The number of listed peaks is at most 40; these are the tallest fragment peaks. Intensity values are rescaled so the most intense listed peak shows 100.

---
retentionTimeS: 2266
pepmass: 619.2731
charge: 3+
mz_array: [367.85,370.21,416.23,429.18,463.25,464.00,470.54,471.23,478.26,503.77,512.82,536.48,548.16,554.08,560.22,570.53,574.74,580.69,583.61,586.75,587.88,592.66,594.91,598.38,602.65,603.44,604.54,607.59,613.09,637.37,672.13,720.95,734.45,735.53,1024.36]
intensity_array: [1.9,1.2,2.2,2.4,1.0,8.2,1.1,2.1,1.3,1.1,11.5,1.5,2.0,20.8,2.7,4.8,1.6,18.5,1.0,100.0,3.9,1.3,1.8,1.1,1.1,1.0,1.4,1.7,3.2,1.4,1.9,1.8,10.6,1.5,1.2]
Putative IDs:
* (tmt)-ADS(ph)RSES(ph)PTC(cam)K(tmt) (75%)
* (tmt)-ADSRS(ph)ES(ph)PTC(cam)K(tmt) (25%)
Localization is not certain.
Source protein: FXYD domain-containing ion transport regulator 7 (Fxyd7, P59648); Observed mass: 1854.797 Da
Annotated peaks, taking the likeliest candidate: 416.23 = b2; 429.18 = b6-H3PO4++; 512.82 = b7-H3PO4++; 586.75 = precursor-H3PO4+++; 734.45 = y4; 735.53 = y4 iso1

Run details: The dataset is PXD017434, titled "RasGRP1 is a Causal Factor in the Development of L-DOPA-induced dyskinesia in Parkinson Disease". The sample originates from Mus musculus. Sample conditions: material: striatum; treatment: L-DOPA; extract: phosphopeptide enrichment (Fe-NTA). Enzyme used for proteolysis: trypsin. These are CID spectra acquired on Orbitrap Fusion. Fragments were measured at unit resolution, so match them within 0.5 m/z.